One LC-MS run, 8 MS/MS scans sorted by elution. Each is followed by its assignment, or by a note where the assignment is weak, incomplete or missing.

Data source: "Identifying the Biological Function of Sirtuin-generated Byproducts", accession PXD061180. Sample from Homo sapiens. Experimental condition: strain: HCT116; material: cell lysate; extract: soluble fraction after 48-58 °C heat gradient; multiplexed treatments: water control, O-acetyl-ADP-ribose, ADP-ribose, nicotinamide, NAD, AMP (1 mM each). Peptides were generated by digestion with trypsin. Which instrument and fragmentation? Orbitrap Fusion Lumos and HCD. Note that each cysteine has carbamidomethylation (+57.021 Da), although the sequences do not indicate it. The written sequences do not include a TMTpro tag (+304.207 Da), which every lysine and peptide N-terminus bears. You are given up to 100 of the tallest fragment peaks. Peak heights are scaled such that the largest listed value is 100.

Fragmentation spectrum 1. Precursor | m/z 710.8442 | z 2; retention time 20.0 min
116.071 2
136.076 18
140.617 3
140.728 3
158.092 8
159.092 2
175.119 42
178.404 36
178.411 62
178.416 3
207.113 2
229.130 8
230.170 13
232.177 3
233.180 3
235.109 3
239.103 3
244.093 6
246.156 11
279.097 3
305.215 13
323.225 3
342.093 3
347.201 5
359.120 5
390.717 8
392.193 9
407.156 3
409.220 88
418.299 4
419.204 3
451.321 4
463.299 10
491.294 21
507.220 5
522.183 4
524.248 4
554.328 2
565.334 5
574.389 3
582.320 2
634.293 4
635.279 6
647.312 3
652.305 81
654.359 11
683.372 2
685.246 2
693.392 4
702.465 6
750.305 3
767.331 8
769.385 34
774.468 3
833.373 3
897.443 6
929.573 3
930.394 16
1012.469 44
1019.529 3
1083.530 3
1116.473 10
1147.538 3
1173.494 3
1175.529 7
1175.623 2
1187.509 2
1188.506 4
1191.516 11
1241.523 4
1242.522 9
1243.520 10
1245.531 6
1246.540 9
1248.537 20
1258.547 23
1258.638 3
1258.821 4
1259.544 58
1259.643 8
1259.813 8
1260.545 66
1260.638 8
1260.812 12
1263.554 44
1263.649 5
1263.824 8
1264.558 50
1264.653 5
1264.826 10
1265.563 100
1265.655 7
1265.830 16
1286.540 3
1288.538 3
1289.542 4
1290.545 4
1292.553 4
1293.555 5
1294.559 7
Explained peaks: imm Y 136.08; y1-NH3 158.09; imm W 159.09; y1 175.12; y2-NH3 229.13; y2 246.16; tag ion 305.22; int(DQD) 359.12; y3-NH3 392.19; int(YDQ) 407.16; y3 409.22; a1 463.30; b1 491.29; y4-NH3 507.22; int(YDQD) 522.18; y4 524.25; y5-H2O 634.29; y5-NH3 635.28; y5 652.31; b2 654.36; y6-NH3 750.31; y6 767.33; b3 769.39; b4 897.44; y7 930.39; b5 1012.47; a6 1147.54; b6 1175.53
Candidates, best first:
- WYDQDYAR (prob. 99%)
Modified residues: only the fixed ones
Formula: C59[13C]7H90N14[15N]2O19
Matched intensity: 38%
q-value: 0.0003

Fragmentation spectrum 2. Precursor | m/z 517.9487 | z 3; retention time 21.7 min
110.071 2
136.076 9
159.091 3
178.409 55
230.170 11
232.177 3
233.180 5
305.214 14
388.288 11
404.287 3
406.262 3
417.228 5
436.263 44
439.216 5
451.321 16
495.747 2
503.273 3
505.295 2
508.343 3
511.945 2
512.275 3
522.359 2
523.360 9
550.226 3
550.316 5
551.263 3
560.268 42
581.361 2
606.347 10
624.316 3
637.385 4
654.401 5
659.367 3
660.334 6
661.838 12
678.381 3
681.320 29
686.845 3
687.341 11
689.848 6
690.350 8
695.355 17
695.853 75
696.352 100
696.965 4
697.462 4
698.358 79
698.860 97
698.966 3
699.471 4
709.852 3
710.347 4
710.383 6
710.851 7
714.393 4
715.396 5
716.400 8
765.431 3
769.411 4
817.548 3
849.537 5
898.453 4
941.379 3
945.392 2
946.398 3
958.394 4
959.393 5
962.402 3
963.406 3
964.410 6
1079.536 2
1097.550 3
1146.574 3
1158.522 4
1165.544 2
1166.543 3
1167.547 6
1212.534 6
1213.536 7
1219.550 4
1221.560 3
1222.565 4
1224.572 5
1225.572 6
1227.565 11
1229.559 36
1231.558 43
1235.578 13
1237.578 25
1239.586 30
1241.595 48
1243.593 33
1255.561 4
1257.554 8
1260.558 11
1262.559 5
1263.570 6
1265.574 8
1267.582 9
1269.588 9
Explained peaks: no assignments
Candidates, best first: no confident match

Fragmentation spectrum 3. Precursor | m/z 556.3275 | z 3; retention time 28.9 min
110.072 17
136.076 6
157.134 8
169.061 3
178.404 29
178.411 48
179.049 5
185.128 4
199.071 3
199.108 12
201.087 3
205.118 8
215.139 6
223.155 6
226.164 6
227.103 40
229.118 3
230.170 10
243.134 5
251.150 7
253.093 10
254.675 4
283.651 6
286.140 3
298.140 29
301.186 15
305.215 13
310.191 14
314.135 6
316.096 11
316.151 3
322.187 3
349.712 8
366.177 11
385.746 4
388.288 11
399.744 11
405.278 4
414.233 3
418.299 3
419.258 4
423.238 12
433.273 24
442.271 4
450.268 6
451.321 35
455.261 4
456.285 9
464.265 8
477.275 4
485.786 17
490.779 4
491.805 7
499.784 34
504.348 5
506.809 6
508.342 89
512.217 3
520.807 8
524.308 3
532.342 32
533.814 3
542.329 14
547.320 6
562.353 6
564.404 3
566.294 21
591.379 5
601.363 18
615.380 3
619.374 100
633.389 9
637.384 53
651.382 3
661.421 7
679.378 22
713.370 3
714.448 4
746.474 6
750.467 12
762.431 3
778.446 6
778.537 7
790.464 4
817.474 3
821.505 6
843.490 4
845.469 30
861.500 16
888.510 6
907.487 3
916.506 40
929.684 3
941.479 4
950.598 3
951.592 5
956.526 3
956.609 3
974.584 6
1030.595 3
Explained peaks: int(AL-CO) 157.13; int(AL) 185.13; int(PE-CO) 199.11; int(EA) 201.09; int(LE-CO) 215.14; y1²⁺ 226.16; int(PE) 227.10; int(LE) 243.13; y2²⁺ 254.68; int(PEA) 298.14; tag ion 305.22; y3-H2O²⁺ 310.19; int(SPE) 314.14; a1 405.28; b1 433.27; y1 451.32; a2 504.35; y2 508.34; y7²⁺ 524.31; b2 532.34; a3 591.38; b3-H2O 601.36; b3 619.37; y3 637.38; y4 750.47; a5 817.47; y5 821.51; b5 845.47; a6 888.51; b6 916.51
Candidates, best first:
- QVSPEALEGK isolated at M+1 (prob. 99%)
Modified residues: only the fixed ones
Formula: C61[13C]14H126N14[15N]4O23
Matched intensity: 52%
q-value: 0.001

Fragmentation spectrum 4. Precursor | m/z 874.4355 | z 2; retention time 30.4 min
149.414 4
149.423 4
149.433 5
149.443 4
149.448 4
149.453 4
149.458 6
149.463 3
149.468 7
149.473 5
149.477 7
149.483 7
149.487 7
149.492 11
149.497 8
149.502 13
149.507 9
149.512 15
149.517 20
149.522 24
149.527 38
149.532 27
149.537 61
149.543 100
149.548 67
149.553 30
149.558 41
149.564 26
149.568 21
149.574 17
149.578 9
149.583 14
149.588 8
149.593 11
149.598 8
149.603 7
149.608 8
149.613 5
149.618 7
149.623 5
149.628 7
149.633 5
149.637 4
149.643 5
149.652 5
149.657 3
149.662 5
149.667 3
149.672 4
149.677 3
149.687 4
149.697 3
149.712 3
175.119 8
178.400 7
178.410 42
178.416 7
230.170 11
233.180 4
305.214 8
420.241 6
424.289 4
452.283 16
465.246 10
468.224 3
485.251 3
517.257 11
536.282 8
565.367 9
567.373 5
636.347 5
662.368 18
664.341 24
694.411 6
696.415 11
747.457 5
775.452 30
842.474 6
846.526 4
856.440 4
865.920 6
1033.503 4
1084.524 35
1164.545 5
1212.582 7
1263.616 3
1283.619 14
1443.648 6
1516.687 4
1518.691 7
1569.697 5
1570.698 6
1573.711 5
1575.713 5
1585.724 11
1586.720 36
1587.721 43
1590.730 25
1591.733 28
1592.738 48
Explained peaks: y1 175.12; tag ion 305.21; b1 465.25; y3-NH3 468.22; y3 485.25; b2 536.28; a3 636.35; b3 664.34; p-NH3²⁺ 865.92; b7 1033.50; y9 1084.52; b8 1164.55; y10 1212.58; b9 1263.62; y11 1283.62
Candidates, best first:
- CAQPTNGMVYFR (prob. 70%)

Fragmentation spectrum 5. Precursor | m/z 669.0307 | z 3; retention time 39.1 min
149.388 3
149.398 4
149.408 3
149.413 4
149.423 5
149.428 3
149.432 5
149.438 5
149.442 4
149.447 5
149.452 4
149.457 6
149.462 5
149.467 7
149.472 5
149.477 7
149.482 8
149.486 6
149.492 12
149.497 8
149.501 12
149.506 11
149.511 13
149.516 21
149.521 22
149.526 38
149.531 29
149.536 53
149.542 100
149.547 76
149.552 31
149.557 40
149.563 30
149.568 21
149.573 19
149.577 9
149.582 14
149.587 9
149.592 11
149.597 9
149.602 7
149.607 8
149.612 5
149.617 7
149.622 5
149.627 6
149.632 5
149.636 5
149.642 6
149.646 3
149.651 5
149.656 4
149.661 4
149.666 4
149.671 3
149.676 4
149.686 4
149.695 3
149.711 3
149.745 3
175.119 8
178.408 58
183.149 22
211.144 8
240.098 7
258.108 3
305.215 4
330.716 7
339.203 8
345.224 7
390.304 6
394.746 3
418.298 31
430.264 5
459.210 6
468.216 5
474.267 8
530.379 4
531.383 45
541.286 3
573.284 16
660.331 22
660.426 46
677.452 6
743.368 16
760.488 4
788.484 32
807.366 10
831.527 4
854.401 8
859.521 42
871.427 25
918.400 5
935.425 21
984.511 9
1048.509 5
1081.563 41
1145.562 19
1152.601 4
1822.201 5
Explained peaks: y1 175.12; tag ion 305.22; int(PIQ) 339.20; y3 345.22; a1 390.30; b1 418.30; y8-H2O²⁺ 459.21; y8²⁺ 468.22; y4 474.27; b2 531.38; y10-CH4SO²⁺ 541.29; y10²⁺ 573.28; y6 660.33; b3 660.43; y7-CH4SO 743.37; a4 760.49; b4 788.48; y7 807.37; a5 831.53; b5 859.52; y8-CH4SO 871.43; y8-NH3 918.40; y8 935.43; y9-CH4SO 984.51; y9 1048.51; y10-CH4SO 1081.56; y10 1145.56; y11-CH4SO 1152.60
Candidates, best first:
- LIEQAPIQM[Oxidation]GEEAVR isolated at M+1 (prob. 99%)
Modified residues: oxidation on M9
Formula: C80[13C]7H147N21[15N]2O28S
Matched intensity: 33%
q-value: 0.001

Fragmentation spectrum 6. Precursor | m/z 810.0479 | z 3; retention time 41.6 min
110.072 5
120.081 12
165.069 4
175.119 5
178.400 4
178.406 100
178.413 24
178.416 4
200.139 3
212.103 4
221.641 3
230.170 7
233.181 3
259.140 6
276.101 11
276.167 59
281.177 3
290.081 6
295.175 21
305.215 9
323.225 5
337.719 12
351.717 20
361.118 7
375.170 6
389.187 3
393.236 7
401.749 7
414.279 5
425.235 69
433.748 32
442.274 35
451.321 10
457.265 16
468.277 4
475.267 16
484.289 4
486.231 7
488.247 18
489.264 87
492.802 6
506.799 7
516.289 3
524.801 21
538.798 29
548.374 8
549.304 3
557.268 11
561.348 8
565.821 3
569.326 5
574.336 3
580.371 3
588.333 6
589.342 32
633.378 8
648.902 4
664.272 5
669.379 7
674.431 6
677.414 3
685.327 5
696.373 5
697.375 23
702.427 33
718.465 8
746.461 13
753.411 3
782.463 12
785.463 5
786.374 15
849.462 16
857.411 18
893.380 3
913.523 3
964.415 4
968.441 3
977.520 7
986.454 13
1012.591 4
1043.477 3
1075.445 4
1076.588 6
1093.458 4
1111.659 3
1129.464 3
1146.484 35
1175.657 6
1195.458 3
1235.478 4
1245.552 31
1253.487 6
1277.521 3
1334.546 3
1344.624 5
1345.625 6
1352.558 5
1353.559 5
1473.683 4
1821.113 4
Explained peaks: imm H 110.07; imm F 120.08; y1 175.12; b1²⁺ 221.64; y2-NH3 259.14; int(M[Oxidation]Q) 276.10; y2 276.17; int(CE) 290.08; b2²⁺ 295.18; tag ion 305.22; b3²⁺ 351.72; int(CEA) 361.12; int(M[Oxidation]QV) 375.17; int(IM[Oxidation]Q) 389.19; a1 414.28; b4²⁺ 425.24; b1 442.27; y4-H2O 486.23; b5²⁺ 489.26; b6²⁺ 538.80; a2 561.35; b7²⁺ 588.33; b2 589.34; y5 664.27; a3 674.43; b3 702.43; b4-CH4SO 785.46; b4 849.46; y7 893.38; b5-CH4SO 913.52; y8 964.42; b5 977.52; b6-CH4SO 1012.59; y9-H2O 1075.45; b6 1076.59; y9 1093.46; b7-CH4SO 1111.66; b7 1175.66; y10-H2O 1235.48; y10 1253.49; y11-H2O 1334.55; y11 1352.56; y11+i 1353.56
Candidates, best first:
- HFIM[Oxidation]QVVCEATQCP[Oxidation]DTR (prob. 70%)

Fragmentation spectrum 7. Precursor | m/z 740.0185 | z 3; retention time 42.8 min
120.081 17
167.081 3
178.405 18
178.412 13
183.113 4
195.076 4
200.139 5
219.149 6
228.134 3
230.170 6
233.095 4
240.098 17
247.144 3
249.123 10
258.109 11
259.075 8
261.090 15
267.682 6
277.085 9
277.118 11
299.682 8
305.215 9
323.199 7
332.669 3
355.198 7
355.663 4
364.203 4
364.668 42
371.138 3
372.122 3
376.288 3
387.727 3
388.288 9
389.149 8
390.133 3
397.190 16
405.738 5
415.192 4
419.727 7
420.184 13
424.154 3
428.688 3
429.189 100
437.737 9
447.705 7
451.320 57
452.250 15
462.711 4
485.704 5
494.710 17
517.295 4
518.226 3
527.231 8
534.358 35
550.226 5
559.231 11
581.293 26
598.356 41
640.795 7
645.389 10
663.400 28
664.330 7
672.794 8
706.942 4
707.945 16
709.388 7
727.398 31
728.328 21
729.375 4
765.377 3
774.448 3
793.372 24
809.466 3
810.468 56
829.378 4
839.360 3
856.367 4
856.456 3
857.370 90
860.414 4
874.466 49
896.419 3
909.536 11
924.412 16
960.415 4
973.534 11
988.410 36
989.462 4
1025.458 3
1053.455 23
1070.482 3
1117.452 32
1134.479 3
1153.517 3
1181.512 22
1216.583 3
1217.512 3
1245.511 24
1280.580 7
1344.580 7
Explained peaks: imm F 120.08; y2-CH4SO²⁺ 267.68; y2²⁺ 299.68; tag ion 305.22; y3-H2O²⁺ 355.20; y3²⁺ 364.20; int(MEQ-H2O) 371.14; int(EME-H2O) 372.12; int(MEQ) 389.15; int(EME) 390.13; y4-CH4SO²⁺ 405.74; int(FEM[Oxidation]) 424.15; y4²⁺ 437.74; y1 451.32; y2-CH4SO 534.36; y2 598.36; y3-CH4SO 663.40; y3-H2O 709.39; y3 727.40; b3 728.33; y4-CH4SO 810.47; a4 829.38; b4-H2O 839.36; y4-H2O 856.46; b4 857.37; y4 874.47; y5-CH4SO 909.54; a5 960.42; y5 973.53; b5 988.41; b6 1117.45; a7 1217.51; b7 1245.51; b8 1344.58
Candidates, best first:
- M[Dioxidation]EMEMEQVFEM[Oxidation]K (prob. 65%)
- MEM[Dioxidation]EMEQVFEM[Oxidation]K (prob. 25%)
Localization is not certain.

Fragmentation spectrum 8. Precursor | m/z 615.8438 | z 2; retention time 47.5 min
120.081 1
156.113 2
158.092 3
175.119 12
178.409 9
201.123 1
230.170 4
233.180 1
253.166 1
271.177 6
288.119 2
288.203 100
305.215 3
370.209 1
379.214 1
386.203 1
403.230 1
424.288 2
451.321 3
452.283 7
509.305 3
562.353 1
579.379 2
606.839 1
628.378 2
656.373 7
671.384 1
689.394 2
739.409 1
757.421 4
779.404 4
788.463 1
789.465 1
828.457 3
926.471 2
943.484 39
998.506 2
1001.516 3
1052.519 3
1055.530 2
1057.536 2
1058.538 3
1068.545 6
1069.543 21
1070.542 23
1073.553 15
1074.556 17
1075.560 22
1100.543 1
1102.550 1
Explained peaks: imm F 120.08; y1-NH3 158.09; y1 175.12; y2-NH3 271.18; int(TAD) 288.12; y2 288.20; tag ion 305.22; y3-NH3 386.20; y3 403.23; a1 424.29; b1 452.28; b2 509.31; p-H2O²⁺ 606.84; a3 628.38; b3 656.37; b4-H2O 739.41; b4 757.42; y7 779.40; b5 828.46; b6 943.48
Candidates, best first:
- FGFTADLR (prob. 99%)
Modified residues: only the fixed ones
Formula: C51[13C]7H88N12[15N]2O15
Matched intensity: 57%
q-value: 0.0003